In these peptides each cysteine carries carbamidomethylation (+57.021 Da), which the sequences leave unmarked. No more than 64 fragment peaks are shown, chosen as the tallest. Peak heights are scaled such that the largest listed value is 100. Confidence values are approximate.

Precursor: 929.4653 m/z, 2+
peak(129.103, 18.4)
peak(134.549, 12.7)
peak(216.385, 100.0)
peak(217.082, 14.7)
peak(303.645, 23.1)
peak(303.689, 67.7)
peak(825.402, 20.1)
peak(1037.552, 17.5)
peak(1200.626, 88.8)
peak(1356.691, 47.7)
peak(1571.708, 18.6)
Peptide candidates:
  SEDGLGVYGEGSGVIYKK, 60%
  something else, 40%
Observed mass: 1856.916 Da
Labelled peaks: 1037.55: y10 | 1200.63: y11 | 1356.69: y13 | 217.08: b2 | 129.10: y1-H2O

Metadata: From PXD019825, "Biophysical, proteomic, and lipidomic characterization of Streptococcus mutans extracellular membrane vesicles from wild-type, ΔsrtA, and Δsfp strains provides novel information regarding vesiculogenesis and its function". The sample was taken from Streptococcus mutans serotype C. Conditions of this sample: material: cytoplasmic membrane; medium: Terleckyj defined medium; genotype: wild type. The proteins had been digested by trypsin. Data were collected on Q Exactive HF.